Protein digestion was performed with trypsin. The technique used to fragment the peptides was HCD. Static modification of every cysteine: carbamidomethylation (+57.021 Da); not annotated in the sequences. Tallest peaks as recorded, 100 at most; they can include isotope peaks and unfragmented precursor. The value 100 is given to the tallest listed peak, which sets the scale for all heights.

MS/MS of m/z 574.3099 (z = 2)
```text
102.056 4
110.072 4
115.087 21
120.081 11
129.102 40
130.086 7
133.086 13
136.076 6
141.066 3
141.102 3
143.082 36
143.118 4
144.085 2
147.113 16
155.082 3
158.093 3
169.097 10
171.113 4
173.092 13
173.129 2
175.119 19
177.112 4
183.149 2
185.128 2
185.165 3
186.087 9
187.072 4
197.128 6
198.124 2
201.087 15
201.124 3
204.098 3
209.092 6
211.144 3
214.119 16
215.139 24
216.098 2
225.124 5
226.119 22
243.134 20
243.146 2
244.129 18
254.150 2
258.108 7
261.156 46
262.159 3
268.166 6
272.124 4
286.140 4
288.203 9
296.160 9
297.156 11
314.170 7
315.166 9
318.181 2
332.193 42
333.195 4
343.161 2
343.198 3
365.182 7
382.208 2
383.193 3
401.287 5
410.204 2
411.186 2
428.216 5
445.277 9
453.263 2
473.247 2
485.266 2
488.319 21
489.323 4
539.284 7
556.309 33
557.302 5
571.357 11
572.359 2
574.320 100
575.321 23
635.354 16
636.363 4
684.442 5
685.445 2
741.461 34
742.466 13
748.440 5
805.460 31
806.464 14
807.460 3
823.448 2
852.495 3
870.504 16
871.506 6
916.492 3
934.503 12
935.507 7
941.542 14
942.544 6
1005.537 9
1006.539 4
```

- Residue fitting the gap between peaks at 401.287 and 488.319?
  Delta = 87.032; match: serine (S) (residue mass 87.032).

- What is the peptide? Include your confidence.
  - AAAEGLM(ox)SLLR	almost certain

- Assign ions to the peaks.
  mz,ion
102.056,imm(E)
115.087,a2
143.082,b2
144.085,b2 iso1
158.093,y1-NH3
175.119,y1
214.119,b3
258.108,int. AEG
272.124,int. AAE
288.203,y2
315.166,a4
318.181,y5^2
343.161,b4
401.287,y3
488.319,y4
489.323,y4 iso1
571.357,y5-CH4SO
572.359,y5-CH4SO iso1
635.354,y5
636.363,y5 iso1
684.442,y6-CH4SO
685.445,y6-CH4SO iso1
741.461,y7-CH4SO
742.466,y7-CH4SO iso1
748.440,y6
805.460,y7
806.464,y7 iso1
807.460,y7 iso2
870.504,y8-CH4SO
871.506,y8-CH4SO iso1
916.492,y8-H2O
934.503,y8
935.507,y8 iso1
941.542,y9-CH4SO
942.544,y9-CH4SO iso1
1005.537,y9
1006.539,y9 iso1